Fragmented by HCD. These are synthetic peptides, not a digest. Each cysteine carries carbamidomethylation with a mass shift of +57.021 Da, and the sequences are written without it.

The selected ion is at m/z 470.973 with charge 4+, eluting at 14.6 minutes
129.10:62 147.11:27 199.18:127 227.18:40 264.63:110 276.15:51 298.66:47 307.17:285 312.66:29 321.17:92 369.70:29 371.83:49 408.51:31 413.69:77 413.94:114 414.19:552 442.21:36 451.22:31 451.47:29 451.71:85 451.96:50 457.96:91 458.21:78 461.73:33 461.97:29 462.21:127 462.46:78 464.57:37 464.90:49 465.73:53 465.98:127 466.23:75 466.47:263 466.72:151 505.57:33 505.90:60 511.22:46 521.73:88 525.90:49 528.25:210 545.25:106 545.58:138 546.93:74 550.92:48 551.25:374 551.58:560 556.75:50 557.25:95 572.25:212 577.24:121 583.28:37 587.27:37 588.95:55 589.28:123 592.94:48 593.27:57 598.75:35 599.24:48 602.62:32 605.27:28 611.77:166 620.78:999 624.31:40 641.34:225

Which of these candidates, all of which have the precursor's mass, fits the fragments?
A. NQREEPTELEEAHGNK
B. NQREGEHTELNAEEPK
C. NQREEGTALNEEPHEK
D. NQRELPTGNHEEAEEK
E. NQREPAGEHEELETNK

Option D.

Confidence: almost certain
Marked peaks:
| m/z | ion |
|---|---|
| 129.10 | y1-H2O |
| 147.11 | y1 |
| 264.63 | b4^2 |
| 276.15 | y2 |
| 312.66 | b5-NH3^2 |
| 321.17 | b5^2 |
| 369.70 | b6^2 |
| 414.19 | y11^3 |
| 466.47 | precursor-H2O^4 |
| 466.72 | precursor-H2O^4 iso1 |
| 511.22 | b4-NH3 |
| 521.73 | y9^2 |
| 528.25 | b4 |
| 546.93 | y14^3 |
| 572.25 | y10^2 |
| 587.27 | y5-H2O |
| 605.27 | y5 |
| 611.77 | y11-H2O^2 |
| 620.78 | y11^2 |
| 624.31 | b5-NH3 |
| 641.34 | b5 |